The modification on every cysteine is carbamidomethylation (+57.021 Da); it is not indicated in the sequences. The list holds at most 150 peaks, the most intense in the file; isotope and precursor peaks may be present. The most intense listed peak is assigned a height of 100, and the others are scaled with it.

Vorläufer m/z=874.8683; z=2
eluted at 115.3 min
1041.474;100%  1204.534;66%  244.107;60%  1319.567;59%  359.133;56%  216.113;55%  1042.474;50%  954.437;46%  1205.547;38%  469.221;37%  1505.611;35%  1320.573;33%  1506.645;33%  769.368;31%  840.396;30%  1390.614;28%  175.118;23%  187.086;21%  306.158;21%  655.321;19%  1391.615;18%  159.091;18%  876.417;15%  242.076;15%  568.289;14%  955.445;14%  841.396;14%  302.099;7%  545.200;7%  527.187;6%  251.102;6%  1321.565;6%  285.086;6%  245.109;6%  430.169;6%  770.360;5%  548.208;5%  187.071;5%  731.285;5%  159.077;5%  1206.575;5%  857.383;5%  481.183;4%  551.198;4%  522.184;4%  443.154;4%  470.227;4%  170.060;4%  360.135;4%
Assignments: 175.118 = y1 +R, 306.158 = y2 +M, 469.221 = y3 +Y, 568.289 = y4 +V, 655.321 = y5 +S, 769.368 = y6 +N, 840.396 = y7 +A, 954.437 = y8 +N, 1041.474 = y9 +S, 1204.534 = y10 +Y, 1319.567 = y11 +D, 1390.614 = y12 +A, 1505.611 = y13 +D, 244.107 = b2 +GW, 359.133 = b3 +D, 430.169 = b4 +A, 545.200 = b5 +D, 527.187 = b5-H2O, 216.113 = a2, 159.077 = internal DA-CO, 187.071 = internal DA, 251.102 = internal YS, 302.099 = internal DAD, 159.091 = immonium W, 245.109 = b2 iso1, 360.135 = b3 iso1, 470.227 = y3 iso1, 841.396 = y7 iso1, 955.445 = y8 iso1, 1042.474 = y9 iso1, 1205.547 = y10 iso1, 1320.573 = y11 iso1, 1391.615 = y12 iso1
Shortlist: {"GWDADYSNANSVYMR": "99%"}
Modified residues: none
Formula: C75H105N21O26S
Explained intensity: 87%
Bond coverage: 13 of 14
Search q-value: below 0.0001
Source protein: Tyrosine porin OpdT (opdT, Q9I0X7)
Location: 370-384
Taxon: Pseudomonas aeruginosa
Measured neutral mass: 1747.722 Da

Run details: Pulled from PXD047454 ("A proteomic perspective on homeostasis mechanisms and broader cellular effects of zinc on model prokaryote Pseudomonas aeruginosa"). organism=Pseudomonas aeruginosa PAO1. Proteomic study of how zinc availability affects Pseudomonas aeruginosa, comparing cultures grown in M9 minimal medium with or without 14.2 µM added Zn2+. Strain MPAO1 and a cntM knockout unable to make the zinc-complexing metabolite pseudopaline were used, with biological triplicates analysed by both DDA and DIA. Protein cleavage by trypsin. Spectra were acquired on Q Exactive.